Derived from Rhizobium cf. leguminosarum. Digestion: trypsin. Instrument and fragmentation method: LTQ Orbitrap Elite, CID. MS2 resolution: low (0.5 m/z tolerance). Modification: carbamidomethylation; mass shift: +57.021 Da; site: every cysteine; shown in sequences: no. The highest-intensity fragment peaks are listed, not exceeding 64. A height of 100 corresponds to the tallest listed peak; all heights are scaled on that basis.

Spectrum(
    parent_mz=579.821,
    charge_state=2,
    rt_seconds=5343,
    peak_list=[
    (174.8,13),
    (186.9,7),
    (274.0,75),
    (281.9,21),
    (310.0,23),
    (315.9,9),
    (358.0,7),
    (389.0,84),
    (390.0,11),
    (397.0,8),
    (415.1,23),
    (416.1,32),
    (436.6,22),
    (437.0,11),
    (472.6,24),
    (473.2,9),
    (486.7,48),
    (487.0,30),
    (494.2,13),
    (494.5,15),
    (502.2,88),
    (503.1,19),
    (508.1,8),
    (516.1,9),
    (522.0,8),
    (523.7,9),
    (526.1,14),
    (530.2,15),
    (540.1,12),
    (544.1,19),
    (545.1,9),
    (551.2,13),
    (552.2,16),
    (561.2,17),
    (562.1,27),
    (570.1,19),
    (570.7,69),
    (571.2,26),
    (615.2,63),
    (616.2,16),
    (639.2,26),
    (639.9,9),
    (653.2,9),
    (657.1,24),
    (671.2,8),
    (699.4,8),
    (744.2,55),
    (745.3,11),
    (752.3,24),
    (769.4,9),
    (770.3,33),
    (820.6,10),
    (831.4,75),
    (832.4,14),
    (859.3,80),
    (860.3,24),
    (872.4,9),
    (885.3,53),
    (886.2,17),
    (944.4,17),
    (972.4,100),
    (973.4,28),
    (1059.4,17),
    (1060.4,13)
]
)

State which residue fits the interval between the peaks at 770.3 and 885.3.
The observed gap, 115.0, agrees with the residue mass of aspartate (D), 115.0.

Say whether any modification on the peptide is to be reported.
No reportable modification.

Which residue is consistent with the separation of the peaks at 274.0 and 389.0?
Peak-to-peak difference 115.0; matches aspartate (D), residue mass 115.0.

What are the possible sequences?
VSLDELLDVR
Est. probability: 0.99

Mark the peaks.
174.8 (y1 +R), 274.0 (y2 +V), 389.0 (y3 +D), 502.2 (y4 +L), 615.2 (y5 +L), 744.2 (y6 +E), 859.3 (y7 +D), 972.4 (y8 +L), 486.7 (y8²⁺), 1059.4 (y9 +S), 530.2 (y9²⁺), 186.9 (b2 +VS), 415.1 (b4 +LD), 544.1 (b5 +E), 657.1 (b6 +L), 770.3 (b7 +L), 885.3 (b8 +D), 397.0 (b4-H2O), 526.1 (b5-H2O), 639.2 (b6-H2O), 752.3 (b7-H2O), 516.1 (a5), 570.7 (precursor-H2O²⁺), 390.0 (y3+i), 503.1 (y4+i), 545.1 (b5+i), 616.2 (y5+i), 745.3 (y6+i), 860.3 (y7+i), 886.2 (b8+i), 973.4 (y8+i), 1060.4 (y9+i)